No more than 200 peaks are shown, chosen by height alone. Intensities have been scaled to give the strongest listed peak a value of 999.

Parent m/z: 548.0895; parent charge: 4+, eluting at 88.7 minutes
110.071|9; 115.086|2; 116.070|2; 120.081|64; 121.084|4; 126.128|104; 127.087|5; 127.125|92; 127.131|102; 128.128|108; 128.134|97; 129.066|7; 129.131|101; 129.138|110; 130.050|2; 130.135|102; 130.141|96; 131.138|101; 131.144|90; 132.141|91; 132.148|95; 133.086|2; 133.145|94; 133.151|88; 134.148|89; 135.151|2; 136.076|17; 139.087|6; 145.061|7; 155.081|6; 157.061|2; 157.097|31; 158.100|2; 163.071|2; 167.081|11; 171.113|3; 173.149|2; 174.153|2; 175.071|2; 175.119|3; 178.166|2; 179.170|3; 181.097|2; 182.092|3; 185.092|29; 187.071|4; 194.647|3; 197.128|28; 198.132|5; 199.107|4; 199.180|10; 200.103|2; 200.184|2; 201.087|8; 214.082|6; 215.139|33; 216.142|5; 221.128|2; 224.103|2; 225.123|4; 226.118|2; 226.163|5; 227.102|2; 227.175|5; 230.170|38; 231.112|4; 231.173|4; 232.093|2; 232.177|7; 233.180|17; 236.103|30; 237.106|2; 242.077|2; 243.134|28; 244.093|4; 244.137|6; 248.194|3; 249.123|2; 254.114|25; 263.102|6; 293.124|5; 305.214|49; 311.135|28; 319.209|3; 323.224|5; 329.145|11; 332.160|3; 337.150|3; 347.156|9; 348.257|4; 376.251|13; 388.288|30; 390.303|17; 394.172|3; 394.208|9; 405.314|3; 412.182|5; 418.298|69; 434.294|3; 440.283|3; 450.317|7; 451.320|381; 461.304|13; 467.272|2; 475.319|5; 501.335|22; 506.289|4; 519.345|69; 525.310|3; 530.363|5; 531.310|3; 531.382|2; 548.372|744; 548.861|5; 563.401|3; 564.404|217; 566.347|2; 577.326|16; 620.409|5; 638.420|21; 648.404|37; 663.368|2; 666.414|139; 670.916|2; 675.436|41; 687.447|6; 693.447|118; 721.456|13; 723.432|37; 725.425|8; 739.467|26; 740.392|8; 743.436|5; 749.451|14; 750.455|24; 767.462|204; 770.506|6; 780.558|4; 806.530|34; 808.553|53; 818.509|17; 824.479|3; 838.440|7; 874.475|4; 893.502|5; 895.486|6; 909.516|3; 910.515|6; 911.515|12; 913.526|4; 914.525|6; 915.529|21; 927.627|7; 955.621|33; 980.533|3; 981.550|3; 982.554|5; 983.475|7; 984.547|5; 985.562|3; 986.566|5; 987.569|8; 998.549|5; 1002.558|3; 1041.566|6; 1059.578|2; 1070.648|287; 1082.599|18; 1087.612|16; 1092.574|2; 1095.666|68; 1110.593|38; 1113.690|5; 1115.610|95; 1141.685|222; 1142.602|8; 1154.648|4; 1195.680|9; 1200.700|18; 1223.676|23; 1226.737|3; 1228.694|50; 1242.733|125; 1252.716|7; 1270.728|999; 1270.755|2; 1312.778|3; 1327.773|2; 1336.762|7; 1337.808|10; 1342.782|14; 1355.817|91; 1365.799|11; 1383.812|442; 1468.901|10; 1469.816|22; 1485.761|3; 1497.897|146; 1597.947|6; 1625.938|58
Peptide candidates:
1. [TMTpro]-AK[TMTpro]FDAELLEIK[TMTpro] (0.99)
Formula: C83[13C]21H172N16[15N]6O27; Monoisotopic mass: 2188.3289 Da; Share of listed intensity explained: 64%; Cleavages seen: 10 of 10; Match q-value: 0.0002; From protein: RWD domain-containing protein 1 (Rwdd1, Q99ND9); Precursor neutral mass: 2188.329 Da
Peak assignments: 120.081 immonium F, 121.084 immonium F iso1, 126.128 reporter ion, 127.125 reporter ion, 127.131 reporter ion, 128.128 reporter ion, 128.134 reporter ion, 129.131 reporter ion, 129.138 reporter ion, 130.135 reporter ion, 130.141 reporter ion, 131.138 reporter ion, 131.144 reporter ion, 132.141 reporter ion, 132.148 reporter ion, 133.145 reporter ion, 133.151 reporter ion, 134.148 reporter ion, 135.151 reporter ion, 187.071 int DA, 199.180 int LL-CO, 200.184 int LL-CO iso1, 201.087 int AE, 215.139 int EL-CO, 216.142 int EL-CO iso1, 225.123 int EL-H2O, 226.163 y1++, 227.175 int LL, 243.134 int EL, 244.137 int EL iso1, 263.102 int FD, 305.214 tag ion, 348.257 a1, 376.251 b1, 434.294 y1-NH3, 451.320 y1, 564.404 y2, 675.436 y3-H2O, 693.447 y3, 780.558 a2, 806.530 y4, 808.553 b2, 927.627 a3, 955.621 b3, 1070.648 b4, 1113.690 a5, 1141.685 b5, 1242.733 a6, 1252.716 b6-H2O, 1270.728 b6, 1355.817 a7, 1365.799 b7-H2O, 1383.812 b7, 1597.947 a9, 1625.938 b9

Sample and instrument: Sample species: Rattus norvegicus. The sample: material: hippocampus; time: young adult (8 weeks old at start); tmt mix: ethanol gavage and water gavage rats; fraction: 8. The peptides come from proteins digested with trypsin. MS/MS acquired on Q Exactive HF.